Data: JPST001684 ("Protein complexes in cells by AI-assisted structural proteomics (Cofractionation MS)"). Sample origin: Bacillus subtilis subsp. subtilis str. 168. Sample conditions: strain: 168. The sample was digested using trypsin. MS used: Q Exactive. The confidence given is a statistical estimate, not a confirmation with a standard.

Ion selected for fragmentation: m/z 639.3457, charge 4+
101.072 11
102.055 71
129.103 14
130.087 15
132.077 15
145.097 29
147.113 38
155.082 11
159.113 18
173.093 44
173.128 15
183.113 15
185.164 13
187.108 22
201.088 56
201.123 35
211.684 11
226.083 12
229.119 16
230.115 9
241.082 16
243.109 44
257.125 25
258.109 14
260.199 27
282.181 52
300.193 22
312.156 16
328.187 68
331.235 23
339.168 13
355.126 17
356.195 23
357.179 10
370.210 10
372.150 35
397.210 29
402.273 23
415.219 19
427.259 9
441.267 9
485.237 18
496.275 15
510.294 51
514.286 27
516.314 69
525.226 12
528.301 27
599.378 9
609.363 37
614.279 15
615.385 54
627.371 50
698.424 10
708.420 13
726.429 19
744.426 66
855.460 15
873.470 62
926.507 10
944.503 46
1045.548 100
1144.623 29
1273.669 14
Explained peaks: Imm-Q (101.072) | Imm-E (102.055) | y1-H2O+ (129.103) | y1-NH3+ (130.087) | int TA-CO (145.097) | y1+ (147.113) | int TA-H2O (155.082) | a2+ (159.113) | int TA (173.093) | int SL-CO (173.128) | int SL-H2O (183.113) | b2+ (187.108) | int AE (201.088) | int SL (201.123) | int DL (229.119) | int QE-CO (230.115) | int NQ (243.109) | int NAA (257.125) | int QE (258.109) | y2+ (260.199) | b3-H2O+ (282.181) | b3+ (300.193) | int LVD (328.187) | y3+ (331.235) | int ELN-H2O (339.168) | int LNQ (356.195) | int ELN (357.179) | int NAAL (370.210) | int NQE (372.150) | y4+ (402.273) | int SLVD (415.219) | int VDLV (427.259) | int ELNQ (485.237) | b5-H2O+ (496.275) | b5+ (514.286) | y5+ (516.314) | a6+ (599.378) | b6-H2O+ (609.363) | y6+ (615.385) | b6+ (627.371) | y7+ (744.426) | y8-H2O+ (855.460) | y8+ (873.470) | y9+ (944.503) | y10+ (1045.548) | y11+ (1144.623) | y12+ (1273.669)
Proposed sequence: VSLVDLVAELNQEVTAEEVNAALK, probability 0.99
Theoretical neutral mass: 2553.3538 Da | Cleavages seen: 16 of 23 | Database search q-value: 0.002 | Organism: Bacillus subtilis | Neutral mass: 2553.354 Da